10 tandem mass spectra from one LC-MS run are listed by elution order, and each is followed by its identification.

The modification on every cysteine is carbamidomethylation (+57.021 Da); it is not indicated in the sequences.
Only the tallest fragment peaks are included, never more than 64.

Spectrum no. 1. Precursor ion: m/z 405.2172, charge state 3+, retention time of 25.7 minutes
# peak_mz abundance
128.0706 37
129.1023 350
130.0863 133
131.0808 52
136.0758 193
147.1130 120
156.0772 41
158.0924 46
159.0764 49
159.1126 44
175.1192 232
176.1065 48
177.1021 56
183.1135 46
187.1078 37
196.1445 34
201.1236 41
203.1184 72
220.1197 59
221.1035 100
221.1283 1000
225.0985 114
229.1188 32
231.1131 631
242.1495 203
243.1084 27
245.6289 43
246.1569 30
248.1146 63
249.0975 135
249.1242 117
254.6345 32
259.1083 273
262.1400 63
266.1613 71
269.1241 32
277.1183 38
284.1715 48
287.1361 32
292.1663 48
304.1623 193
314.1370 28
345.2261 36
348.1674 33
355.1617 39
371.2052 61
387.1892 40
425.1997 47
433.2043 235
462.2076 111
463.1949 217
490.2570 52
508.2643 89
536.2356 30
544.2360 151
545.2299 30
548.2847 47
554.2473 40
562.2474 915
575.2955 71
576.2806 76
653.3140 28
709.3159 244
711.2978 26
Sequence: QHVDLIHSHK
Chance of being right: 0.90
Molecular formula: C53H84N18O15
Fragment matches: y1-H2O (129.1023); y1-NH3 (130.0863); y1 (147.1130); y3-H2O²⁺ (177.1021); y4-H2O²⁺ (245.6289); b2-H2O (248.1146); b2-NH3 (249.0975); y4²⁺ (254.6345); y2-H2O (266.1613); y2 (284.1715); b3-NH3 (348.1674); y3 (371.2052); b4-H2O (462.2076); b4-NH3 (463.1949); y4-H2O (490.2570); y4 (508.2643); b5-H2O (575.2955); b5-NH3 (576.2806)

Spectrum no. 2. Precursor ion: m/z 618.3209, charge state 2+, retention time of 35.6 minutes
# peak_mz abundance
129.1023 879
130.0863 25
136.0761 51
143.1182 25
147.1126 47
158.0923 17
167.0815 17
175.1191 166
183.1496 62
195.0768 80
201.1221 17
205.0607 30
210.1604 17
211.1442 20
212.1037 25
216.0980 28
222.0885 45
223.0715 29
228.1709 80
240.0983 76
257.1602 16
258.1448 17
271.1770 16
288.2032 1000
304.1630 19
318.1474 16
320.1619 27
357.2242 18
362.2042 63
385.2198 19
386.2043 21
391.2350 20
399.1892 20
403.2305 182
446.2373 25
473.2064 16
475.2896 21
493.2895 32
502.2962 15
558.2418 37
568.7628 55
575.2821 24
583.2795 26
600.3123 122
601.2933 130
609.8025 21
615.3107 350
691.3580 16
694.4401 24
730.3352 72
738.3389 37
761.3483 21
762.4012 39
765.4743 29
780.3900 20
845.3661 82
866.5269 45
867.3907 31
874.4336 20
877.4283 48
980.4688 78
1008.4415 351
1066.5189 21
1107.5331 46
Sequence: KVMDASEISQK
Chance of being right: 0.90
Molecular formula: C51H90N14O19S
Fragment matches: y1-H2O (129.1023); y1-NH3 (130.0863); y1 (147.1126); b2-H2O (210.1604); b2-NH3 (211.1442); b2 (228.1709); y2-H2O (257.1602); y2-NH3 (258.1448); y3 (362.2042); y4 (475.2896); parent-NH3²⁺ (609.8025); y6 (691.3580); b7 (761.3483); y7 (762.4012); b8 (874.4336); y8 (877.4283); y10 (1107.5331)
Apparently also in the isolation window: VKYDDPDVER/2 at m/z 618.30, with y1 (175.1191); y2 (304.1630); b3 (391.2350); y3 (403.2305); y5 (615.3107); y6 (730.3352); y7 (845.3661)

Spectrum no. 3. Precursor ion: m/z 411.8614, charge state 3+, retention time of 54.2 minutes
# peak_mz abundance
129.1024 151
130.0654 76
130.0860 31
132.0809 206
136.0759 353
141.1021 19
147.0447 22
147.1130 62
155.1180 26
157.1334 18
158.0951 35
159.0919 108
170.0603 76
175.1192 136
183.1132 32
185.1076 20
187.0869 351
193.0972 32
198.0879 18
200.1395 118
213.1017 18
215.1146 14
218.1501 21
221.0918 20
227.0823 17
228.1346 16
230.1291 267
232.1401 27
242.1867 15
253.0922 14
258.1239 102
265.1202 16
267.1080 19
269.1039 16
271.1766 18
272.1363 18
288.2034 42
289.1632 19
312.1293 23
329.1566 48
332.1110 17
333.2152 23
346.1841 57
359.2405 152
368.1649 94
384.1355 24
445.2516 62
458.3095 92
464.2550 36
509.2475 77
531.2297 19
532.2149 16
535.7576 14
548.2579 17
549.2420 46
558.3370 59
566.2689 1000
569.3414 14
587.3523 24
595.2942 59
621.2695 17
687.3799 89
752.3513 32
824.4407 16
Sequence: YDMHELGVNR
Chance of being right: 0.95
Molecular formula: C52H80N16O17S
Fragment matches: imm Y (136.0759); y1-NH3 (158.0951); y1 (175.1192); y2-NH3 (272.1363); y2 (289.1632); y4 (445.2516); y9²⁺ (535.7576); y5 (558.3370); y6 (687.3799); y7 (824.4407)

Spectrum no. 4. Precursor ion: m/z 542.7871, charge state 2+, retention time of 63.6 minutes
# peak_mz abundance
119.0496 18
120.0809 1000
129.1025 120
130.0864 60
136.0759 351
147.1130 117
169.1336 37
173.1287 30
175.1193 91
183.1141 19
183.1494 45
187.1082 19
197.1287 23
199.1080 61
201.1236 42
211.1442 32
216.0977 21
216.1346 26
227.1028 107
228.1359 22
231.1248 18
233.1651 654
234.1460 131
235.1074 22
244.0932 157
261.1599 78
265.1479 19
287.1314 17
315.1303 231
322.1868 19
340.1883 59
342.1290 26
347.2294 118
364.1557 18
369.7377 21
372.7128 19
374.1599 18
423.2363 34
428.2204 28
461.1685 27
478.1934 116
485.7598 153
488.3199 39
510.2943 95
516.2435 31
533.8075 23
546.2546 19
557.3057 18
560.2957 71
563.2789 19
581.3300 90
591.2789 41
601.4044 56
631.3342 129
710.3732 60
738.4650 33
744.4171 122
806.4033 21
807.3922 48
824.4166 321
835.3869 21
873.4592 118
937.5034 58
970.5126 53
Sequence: FINEAYLSK
Chance of being right: 0.99
Molecular formula: C51H77N11O15
Fragment matches: imm F (120.0809); y1-H2O (129.1025); y1-NH3 (130.0864); imm Y (136.0759); y1 (147.1130); internal LS-CO (173.1287); internal LS-H2O (183.1141); internal LS (201.1236); internal NE-CO (216.0977); y2-H2O (216.1346); internal IN (228.1359); a2 (233.1651); y2 (234.1460); internal AY (235.1074); internal NE (244.0932); b2 (261.1599); internal NEA (315.1303); y3 (347.2294); internal NEAY (478.1934); y4 (510.2943); y5 (581.3300); y6 (710.3732); y7-H2O (806.4033); y7-NH3 (807.3922); y7 (824.4166); y8 (937.5034)
Apparently also in the isolation window: LPELAHTFR/2 at m/z 542.30, with y1 (175.1193); b2 (211.1442); y2 (322.1868); b3 (340.1883); y3 (423.2363); y4 (560.2957); y5 (631.3342); y6 (744.4171); y7 (873.4592); y8 (970.5126)

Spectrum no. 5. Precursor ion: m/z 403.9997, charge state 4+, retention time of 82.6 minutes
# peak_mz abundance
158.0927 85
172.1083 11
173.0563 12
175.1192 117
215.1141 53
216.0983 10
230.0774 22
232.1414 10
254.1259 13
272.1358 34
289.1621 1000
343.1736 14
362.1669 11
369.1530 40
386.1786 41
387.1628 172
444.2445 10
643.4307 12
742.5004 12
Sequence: KSEVITNVVNKLIR
Chance of being right: 0.90
Molecular formula: C71H129N21O21
Fragment matches: y1-NH3 (158.0927); y1 (175.1192); b4 (444.2445); y5 (643.4307); y6 (742.5004)

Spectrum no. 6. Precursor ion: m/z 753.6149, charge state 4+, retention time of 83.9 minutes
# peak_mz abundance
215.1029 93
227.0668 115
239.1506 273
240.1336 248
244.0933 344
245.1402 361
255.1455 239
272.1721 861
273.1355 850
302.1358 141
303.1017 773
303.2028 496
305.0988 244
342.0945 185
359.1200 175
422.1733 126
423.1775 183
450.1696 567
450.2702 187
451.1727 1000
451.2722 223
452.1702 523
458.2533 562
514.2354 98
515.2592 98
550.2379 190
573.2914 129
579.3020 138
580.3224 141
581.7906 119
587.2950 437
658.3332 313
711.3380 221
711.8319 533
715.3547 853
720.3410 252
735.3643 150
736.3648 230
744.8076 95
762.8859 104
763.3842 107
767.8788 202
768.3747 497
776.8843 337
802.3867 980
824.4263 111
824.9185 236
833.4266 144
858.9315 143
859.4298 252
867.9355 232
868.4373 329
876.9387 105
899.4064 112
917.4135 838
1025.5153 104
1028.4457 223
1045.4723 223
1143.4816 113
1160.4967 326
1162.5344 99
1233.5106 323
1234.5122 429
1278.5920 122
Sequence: QKAEVYSHVHMELISVDQDSGAEWPR
Chance of being right: 0.99
Molecular formula: C131H199N37O43S
Fragment matches: internal VD (215.1029); b2-H2O (239.1506); b2-NH3 (240.1336); internal DQ (244.0933); y2-NH3 (255.1455); y2 (272.1721); internal SVD (302.1358); internal DQD (359.1200); y3 (458.2533); y9-H2O²⁺ (514.2354); b10-NH3²⁺ (581.7906); y4 (587.2950); y5 (658.3332); b12-H2O²⁺ (711.3380); b12-NH3²⁺ (711.8319); y6 (715.3547); b12²⁺ (720.3410); b13-H2O²⁺ (767.8788); b13-NH3²⁺ (768.3747); b13²⁺ (776.8843); y7 (802.3867); b14-H2O²⁺ (824.4263); b14-NH3²⁺ (824.9185); b14²⁺ (833.4266); b15-H2O²⁺ (867.9355); b15-NH3²⁺ (868.4373); b15²⁺ (876.9387); y8-H2O (899.4064); y8 (917.4135); b9-NH3 (1025.5153); y9-NH3 (1028.4457); y9 (1045.4723); y10-NH3 (1143.4816); y10 (1160.4967)

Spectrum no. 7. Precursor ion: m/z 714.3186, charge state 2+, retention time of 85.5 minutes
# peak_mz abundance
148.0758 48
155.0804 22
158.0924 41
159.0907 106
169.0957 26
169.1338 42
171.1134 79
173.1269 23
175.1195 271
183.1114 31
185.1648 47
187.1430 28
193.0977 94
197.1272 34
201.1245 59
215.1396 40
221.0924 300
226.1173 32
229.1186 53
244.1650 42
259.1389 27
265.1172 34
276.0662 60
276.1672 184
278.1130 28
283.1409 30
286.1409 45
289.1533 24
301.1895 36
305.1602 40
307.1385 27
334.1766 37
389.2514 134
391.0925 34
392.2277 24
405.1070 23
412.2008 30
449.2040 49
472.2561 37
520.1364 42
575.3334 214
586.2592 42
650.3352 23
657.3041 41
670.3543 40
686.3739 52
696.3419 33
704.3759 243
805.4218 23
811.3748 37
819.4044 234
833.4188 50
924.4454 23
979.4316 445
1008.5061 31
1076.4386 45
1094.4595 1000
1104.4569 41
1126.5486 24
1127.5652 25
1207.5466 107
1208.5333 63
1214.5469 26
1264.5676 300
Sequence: YGIDCDEWLTR
Chance of being right: 0.99
Molecular formula: C62H90N16O21S
Fragment matches: y1-NH3 (158.0924); imm W (159.0907); internal GI (171.1134); y1 (175.1195); internal LT-CO (187.1430); a2 (193.0977); internal LT-H2O (197.1272); internal ID-CO (201.1245); internal LT (215.1396); b2 (221.0924); internal ID (229.1186); y2-NH3 (259.1389); internal DC (276.0662); y2 (276.1672); internal GID (286.1409); b3 (334.1766); y3 (389.2514); internal DCD (391.0925); internal CDE (405.1070); b4 (449.2040); internal DCDE (520.1364); y4 (575.3334); y5 (704.3759); y6 (819.4044); y7 (979.4316); y8 (1094.4595); y9 (1207.5466); y10 (1264.5676)

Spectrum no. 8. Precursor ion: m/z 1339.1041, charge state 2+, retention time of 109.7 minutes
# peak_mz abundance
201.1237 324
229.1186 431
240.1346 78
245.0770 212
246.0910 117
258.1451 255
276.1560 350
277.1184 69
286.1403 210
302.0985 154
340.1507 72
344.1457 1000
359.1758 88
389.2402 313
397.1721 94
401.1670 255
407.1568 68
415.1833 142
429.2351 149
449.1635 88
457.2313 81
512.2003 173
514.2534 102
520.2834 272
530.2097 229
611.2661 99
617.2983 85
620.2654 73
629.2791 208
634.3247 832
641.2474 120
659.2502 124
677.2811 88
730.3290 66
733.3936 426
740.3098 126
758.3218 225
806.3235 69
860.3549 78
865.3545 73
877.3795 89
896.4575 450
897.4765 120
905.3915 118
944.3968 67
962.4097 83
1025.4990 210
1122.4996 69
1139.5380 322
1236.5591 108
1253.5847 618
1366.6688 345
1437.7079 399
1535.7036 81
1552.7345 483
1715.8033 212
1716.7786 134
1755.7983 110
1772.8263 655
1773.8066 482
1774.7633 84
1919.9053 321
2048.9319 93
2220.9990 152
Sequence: VEDLGDEFGYDALNNEYVNMIEK
Chance of being right: 0.99
Molecular formula: C117H173N27O43S
Fragment matches: a2 (201.1237); b2 (229.1186); internal ED (245.0770); internal NM (246.0910); y2-H2O (258.1451); y2 (276.1560); internal EF (277.1184); internal DLG (286.1403); internal GDE (302.0985); b3 (344.1457); internal NMI (359.1758); y3 (389.2402); internal DLGD (401.1670); internal NEY (407.1568); internal EDLG (415.1833); a4 (429.2351); b4 (457.2313); b5 (514.2534); y4 (520.2834); b6-H2O (611.2661); y5-NH3 (617.2983); b6 (629.2791); y5 (634.3247); a7 (730.3290); y6 (733.3936); b7-H2O (740.3098); b7 (758.3218); y7 (896.4575); b8 (905.3915); b9-H2O (944.3968); b9 (962.4097); y8 (1025.4990); y9 (1139.5380); y10-NH3 (1236.5591); y10 (1253.5847); y11 (1366.6688); y12 (1437.7079); y13-NH3 (1535.7036); y13 (1552.7345); y14 (1715.8033); y15-NH3 (1755.7983); y15 (1772.8263); y16 (1919.9053); y17 (2048.9319); y19 (2220.9990)

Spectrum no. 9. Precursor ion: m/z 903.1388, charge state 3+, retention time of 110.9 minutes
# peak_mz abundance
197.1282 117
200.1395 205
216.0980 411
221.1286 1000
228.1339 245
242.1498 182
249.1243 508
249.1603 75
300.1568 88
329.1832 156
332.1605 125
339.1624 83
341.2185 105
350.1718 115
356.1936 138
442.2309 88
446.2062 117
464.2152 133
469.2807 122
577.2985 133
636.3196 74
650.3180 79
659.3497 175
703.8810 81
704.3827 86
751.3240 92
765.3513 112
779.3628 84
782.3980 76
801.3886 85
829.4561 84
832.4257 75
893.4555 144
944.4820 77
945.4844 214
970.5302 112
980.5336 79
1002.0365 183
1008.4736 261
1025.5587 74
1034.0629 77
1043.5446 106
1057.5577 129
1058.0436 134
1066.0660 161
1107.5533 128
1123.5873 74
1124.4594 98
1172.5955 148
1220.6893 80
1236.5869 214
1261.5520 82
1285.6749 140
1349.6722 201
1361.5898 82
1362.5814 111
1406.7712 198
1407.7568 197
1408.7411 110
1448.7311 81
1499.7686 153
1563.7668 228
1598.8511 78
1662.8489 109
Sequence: TFTNIQINLVDVLEVDKENM(+15.99)TVR
Chance of being right: 0.99
Molecular formula: C117H195N31O40S
Fragment matches: internal NI-CO (200.1395); internal TN (216.0980); a2 (221.1286); internal NI (228.1339); internal IQ (242.1498); b2 (249.1243); internal TNI (329.1832); b3-H2O (332.1605); internal INL (341.2185); b3 (350.1718); internal NIQ (356.1936); internal NLVD (442.2309); b4-H2O (446.2062); b4 (464.2152); internal NIQI (469.2807); b5 (577.2985); y5 (636.3196); y6 (765.3513); y13²⁺ (782.3980); y7-CH4SO (829.4561); y7 (893.4555); y8-CH4SO (944.4820); y16²⁺ (945.4844); y17²⁺ (1002.0365); y8 (1008.4736); y18-CH4SO²⁺ (1034.0629); y9-CH4SO (1043.5446); y18-NH3²⁺ (1057.5577); y18²⁺ (1066.0660); y9 (1107.5533); y10-CH4SO (1172.5955); y10 (1236.5869); y11-CH4SO (1285.6749); y11 (1349.6722); y12 (1448.7311); y13-CH4SO (1499.7686); y13 (1563.7668); y14-CH4SO (1598.8511); y14 (1662.8489)

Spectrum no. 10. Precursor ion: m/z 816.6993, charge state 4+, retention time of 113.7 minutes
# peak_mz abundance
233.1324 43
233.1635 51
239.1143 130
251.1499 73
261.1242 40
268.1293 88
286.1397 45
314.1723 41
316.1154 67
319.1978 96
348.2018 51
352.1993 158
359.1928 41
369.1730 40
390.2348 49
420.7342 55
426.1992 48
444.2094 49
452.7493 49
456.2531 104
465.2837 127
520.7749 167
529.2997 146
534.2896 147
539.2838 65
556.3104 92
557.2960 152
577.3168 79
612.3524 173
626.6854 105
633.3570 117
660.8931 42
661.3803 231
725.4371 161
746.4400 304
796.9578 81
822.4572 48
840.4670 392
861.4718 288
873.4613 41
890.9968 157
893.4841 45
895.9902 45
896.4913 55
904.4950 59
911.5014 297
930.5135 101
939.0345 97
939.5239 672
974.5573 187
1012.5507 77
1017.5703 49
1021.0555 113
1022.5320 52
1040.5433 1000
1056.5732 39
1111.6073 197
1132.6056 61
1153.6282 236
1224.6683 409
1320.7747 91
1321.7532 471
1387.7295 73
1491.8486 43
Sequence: THLLFLDAELAYPTSTGLPLHLNLVGSATAK
Chance of being right: 0.99
Molecular formula: C150H239N37O44
Fragment matches: b2 (239.1143); internal HL (251.1499); internal YP (261.1242); internal PTS-H2O (268.1293); internal PTS (286.1397); internal AEL (314.1723); internal DAE (316.1154); y3 (319.1978); internal PLH (348.2018); b3 (352.1993); internal STGL (359.1928); y4 (390.2348); b7²⁺ (420.7342); internal PTSTG (444.2094); b8²⁺ (456.2531); b4 (465.2837); b9²⁺ (520.7749); y6 (534.2896); internal PTSTGL (557.2960); b10²⁺ (577.3168); b5 (612.3524); y7 (633.3570); y13²⁺ (660.8931); b6 (725.4371); y8 (746.4400); b7-H2O (822.4572); b7 (840.4670); b8-H2O (893.4841); b8 (911.5014); y19-NH3²⁺ (930.5135); y19²⁺ (939.0345); a9 (1012.5507); b9-H2O (1022.5320); b9 (1040.5433); b10 (1153.6282); b11 (1224.6683); y13 (1320.7747); b12 (1387.7295)

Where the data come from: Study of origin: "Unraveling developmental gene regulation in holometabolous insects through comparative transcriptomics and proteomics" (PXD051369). The sample was obtained from Bombyx mori. The sample: material: whole animal; time: egg, freshly laid (white); stage: egg. Cleavage enzyme: trypsin. The fragmentation method was HCD, and the measurements were made on Orbitrap Exploris 480.